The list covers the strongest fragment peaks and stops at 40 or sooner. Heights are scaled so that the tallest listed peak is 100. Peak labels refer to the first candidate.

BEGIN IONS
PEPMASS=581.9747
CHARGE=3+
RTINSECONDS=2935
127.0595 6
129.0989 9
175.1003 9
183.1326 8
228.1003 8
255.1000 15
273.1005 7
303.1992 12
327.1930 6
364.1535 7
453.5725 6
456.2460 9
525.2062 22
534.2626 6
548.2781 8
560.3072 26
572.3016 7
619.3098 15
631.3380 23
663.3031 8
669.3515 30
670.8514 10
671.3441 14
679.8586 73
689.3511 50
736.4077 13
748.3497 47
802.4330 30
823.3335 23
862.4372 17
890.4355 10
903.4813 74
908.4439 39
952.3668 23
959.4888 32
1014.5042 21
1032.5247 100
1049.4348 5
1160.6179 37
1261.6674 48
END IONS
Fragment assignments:
y4: 560.3072
y9-NH3++: 572.3016
y10++: 631.3380
y11-H2O++: 670.8514
y5-H2O: 671.3441
y11++: 679.8586
y5: 689.3511
y12++: 736.4077
y6: 802.4330
y7: 903.4813
y8-H2O: 1014.5042
y8: 1032.5247
y9: 1160.6179
y10: 1261.6674
First choice: [Carbamidomethyl]-NTLPTKETIEQEKR
Confidence in the match: medium, 70%
Alternative assignments: anything else - very low, 30%
Neutral mass: 1742.902 Da

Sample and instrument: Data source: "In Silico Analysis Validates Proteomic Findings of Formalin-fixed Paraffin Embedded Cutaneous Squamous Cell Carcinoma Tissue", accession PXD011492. Sample: Homo sapiens. Conditions of this sample: material: skin tissue, formalin-fixed paraffin-embedded, laser-capture microdissected; clinical group: cutaneous squamous cell carcinoma tumor. Proteins were cut into peptides with trypsin. Data acquired on LTQ Orbitrap.